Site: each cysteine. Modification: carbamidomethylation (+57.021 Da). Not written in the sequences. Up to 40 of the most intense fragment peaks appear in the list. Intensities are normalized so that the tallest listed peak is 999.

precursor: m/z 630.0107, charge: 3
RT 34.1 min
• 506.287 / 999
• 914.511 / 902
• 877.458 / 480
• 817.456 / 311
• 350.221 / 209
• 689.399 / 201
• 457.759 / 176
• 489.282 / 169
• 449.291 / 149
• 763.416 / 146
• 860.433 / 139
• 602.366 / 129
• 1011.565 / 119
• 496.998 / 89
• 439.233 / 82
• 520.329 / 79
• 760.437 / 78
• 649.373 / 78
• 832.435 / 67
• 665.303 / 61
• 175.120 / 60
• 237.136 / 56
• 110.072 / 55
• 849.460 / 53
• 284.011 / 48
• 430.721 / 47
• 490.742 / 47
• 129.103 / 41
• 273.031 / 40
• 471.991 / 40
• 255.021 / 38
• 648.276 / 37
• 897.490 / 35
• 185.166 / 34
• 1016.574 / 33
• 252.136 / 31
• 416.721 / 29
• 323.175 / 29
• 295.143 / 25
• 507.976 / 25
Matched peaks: y1 = 175.120, y4 = 489.282, y5 = 602.366, y6 = 689.399, y7 = 760.437, y8 = 817.456, y9 = 914.511, y9 2+ = 457.759, y10 = 1011.565, y10 2+ = 506.287, b3 = 350.221, b4 = 449.291, b5 = 520.329, b6 = 649.373, b7 = 763.416, b8 = 877.458, b8 2+ = 439.233, y9-NH3 = 897.490, b8-NH3 = 860.433, b8-NH3 2+ = 430.721, a2 = 185.166, a8 = 849.460, internal VH = 237.136, internal PPG = 252.136, internal PPGA = 323.175, imm(H) = 110.072
Putative peptide: IVHVAENNPPGASISQVR, probability 99%
Elemental formula: C81H134N26O26
Calculated mass: 1886.9963 Da
Precursor error: +7.4 ppm
Intensity explained: 89%
From protein: Protocadherin gamma-B4 (PCDHGB4, Q9UN71)
Position in protein: 456-473
Measured neutral mass: 1887.010 Da

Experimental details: The sample originates from Homo sapiens. The fragments were produced by HCD.